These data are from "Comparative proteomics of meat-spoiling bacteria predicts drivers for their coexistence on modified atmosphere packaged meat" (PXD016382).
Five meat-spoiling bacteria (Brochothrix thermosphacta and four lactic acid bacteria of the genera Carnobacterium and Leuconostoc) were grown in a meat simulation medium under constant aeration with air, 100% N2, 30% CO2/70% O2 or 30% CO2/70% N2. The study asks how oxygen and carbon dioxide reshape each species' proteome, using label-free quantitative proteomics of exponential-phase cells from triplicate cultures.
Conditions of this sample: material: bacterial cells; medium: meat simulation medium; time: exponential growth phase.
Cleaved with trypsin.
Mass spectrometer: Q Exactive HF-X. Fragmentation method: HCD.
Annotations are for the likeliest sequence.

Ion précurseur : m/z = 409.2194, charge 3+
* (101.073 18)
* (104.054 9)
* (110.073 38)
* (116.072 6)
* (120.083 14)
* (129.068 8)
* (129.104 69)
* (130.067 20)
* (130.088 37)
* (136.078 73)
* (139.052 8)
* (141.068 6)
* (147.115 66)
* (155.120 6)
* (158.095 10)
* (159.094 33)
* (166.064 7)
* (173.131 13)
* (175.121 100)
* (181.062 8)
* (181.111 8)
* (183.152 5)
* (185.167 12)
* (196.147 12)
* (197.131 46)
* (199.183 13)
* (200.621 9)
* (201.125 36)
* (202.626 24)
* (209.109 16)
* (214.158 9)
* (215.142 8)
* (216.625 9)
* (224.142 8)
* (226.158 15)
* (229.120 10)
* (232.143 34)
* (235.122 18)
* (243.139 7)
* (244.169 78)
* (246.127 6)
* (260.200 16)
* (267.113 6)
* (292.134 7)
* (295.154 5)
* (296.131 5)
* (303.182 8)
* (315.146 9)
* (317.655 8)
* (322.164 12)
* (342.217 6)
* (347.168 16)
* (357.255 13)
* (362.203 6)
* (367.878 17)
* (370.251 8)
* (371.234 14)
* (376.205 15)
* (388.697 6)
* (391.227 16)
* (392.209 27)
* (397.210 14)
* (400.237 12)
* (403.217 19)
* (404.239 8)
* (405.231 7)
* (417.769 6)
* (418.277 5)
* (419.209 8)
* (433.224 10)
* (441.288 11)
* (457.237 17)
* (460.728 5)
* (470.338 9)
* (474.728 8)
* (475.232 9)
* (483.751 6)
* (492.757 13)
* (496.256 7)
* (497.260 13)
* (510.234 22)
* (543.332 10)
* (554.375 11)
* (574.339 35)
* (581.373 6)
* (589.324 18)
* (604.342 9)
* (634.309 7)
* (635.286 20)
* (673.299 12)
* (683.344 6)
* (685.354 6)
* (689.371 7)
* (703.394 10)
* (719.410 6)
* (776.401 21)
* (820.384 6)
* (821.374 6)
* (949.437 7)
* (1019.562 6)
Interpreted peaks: 147.115: y1, 260.200: y2, 574.339: y4, 689.371: y5, 776.401: y6, 388.697: y6^2, 457.237: y7^2, 492.757: y8^2, 129.104: y1-H2O, 130.088: y1-NH3, 370.251: y3-H2O, 371.234: y3-NH3, 483.751: y8-H2O^2, 224.142: b2-H2O, 433.224: b4-NH3, 216.625: b4-H2O^2, 634.309: b6-H2O, 635.286: b6-NH3, 317.655: b6-H2O^2, 820.384: b7-H2O, 821.374: b7-NH3, 949.437: b8-NH3, 474.728: b8-H2O^2, 101.073: a1, 214.158: a2, 403.217: parent-H2O^3, 110.073: immonium H, 159.094: immonium W, 475.232: b8-H2O^2 isotope
Possible peptides:
1. QLAHSDWQIK, almost certain
Chemical formula: C55H84N16O16; Monoisotopic mass: 1224.6251 Da; Mass error: +9.2 ppm; Bond coverage: 7 of 9; Measured neutral mass: 1224.636 Da